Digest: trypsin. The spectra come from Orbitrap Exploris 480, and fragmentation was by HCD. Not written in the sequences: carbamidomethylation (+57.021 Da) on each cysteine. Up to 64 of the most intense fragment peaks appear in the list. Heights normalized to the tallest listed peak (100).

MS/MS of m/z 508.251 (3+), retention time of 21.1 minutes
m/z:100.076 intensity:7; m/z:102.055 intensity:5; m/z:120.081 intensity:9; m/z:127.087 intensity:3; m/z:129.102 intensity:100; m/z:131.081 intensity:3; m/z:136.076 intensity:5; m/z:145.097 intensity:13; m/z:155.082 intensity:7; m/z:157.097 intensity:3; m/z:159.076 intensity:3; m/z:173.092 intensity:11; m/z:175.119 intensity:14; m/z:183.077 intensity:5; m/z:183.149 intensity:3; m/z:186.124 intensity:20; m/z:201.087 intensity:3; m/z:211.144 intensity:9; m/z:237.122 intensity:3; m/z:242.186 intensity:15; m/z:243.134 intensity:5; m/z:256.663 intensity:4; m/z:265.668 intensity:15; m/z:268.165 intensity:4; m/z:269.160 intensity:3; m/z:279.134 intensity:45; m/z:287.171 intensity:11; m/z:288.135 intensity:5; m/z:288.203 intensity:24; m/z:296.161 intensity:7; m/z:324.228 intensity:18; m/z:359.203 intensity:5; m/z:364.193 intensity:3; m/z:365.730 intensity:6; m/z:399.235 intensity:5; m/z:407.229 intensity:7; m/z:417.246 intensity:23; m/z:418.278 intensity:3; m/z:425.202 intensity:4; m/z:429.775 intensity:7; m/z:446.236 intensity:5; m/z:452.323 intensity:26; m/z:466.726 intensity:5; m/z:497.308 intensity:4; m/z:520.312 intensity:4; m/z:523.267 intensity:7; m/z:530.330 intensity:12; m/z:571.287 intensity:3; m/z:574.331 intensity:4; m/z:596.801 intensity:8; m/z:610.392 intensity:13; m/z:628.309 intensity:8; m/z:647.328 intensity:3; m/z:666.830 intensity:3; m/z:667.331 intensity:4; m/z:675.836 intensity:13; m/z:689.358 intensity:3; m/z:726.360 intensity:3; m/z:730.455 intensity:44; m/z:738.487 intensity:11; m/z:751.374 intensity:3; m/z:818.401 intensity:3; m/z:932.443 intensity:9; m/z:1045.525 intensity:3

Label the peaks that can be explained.
175.119 (y1 +R), 359.203 (y3 +PS), 446.236 (y4 +S), 574.331 (y5 +K), 689.358 (y6 +D), 818.401 (y7 +E), 932.443 (y8 +N), 466.726 (y8²⁺), 1045.525 (y9 +L), 523.267 (y9²⁺), 596.801 (y10²⁺ +F), 647.328 (y11²⁺ +T), 675.836 (y12²⁺ +G), 726.360 (y13²⁺ +T), 173.092 (b2 +AT), 666.830 (y12-H2O²⁺), 155.082 (b2-H2O), 145.097 (a2), 102.055 (imm(E)), 120.081 (imm(F)), 667.331 (y12-H2O²⁺+i)

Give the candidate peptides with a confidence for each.
ATGTFLNEDKSPSR [90%]

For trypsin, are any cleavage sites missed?
Uncut after K10; total 1.

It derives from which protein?
Isocitrate dehydrogenase [NADP] (FRZ02_19285, A0ABY3GV69, Streptomyces albidoflavus), residues 635 to 648; the same sequence is also encoded elsewhere (other genes: 2).